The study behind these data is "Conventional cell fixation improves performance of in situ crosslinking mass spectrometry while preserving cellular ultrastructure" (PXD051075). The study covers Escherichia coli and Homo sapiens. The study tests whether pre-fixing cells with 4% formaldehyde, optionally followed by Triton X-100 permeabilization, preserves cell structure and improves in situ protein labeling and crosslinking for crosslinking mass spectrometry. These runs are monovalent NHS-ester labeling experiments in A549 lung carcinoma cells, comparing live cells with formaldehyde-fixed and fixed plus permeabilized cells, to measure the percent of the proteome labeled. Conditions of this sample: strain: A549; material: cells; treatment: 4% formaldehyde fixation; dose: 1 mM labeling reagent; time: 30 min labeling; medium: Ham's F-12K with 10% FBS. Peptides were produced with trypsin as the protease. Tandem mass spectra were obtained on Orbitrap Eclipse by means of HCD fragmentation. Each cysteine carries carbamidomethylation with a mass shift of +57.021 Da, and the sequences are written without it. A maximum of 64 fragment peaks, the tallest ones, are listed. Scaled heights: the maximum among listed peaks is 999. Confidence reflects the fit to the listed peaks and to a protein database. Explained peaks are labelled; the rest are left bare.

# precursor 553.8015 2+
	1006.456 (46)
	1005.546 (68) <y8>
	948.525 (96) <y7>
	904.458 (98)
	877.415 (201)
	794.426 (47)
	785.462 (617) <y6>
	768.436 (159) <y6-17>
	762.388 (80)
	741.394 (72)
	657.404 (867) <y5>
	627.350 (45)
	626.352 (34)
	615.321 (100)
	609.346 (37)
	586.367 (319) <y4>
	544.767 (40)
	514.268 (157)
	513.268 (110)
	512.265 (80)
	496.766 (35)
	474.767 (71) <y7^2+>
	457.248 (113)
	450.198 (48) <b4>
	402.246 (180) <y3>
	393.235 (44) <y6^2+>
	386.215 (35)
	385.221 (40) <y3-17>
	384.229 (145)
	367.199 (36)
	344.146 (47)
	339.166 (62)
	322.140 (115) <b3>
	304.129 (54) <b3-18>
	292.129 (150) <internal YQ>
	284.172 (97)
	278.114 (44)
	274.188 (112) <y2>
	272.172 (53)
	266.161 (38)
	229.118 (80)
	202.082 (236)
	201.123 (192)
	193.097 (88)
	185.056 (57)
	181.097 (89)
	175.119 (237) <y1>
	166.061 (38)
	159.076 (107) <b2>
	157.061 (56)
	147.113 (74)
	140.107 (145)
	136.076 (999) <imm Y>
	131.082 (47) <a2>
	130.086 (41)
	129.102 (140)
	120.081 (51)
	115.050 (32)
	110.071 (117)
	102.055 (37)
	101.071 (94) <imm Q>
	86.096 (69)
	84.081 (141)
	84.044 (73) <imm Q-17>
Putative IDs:
1. TGYQAK[+56.0262]QVR, fairly high
Molecular formula: C48H79N15O15; Error: +0.4 ppm; Bonds covered: 8 of 8; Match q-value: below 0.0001; Protein match: Fatty acid synthase (FASN, P49327); Observed mass: 1105.588 Da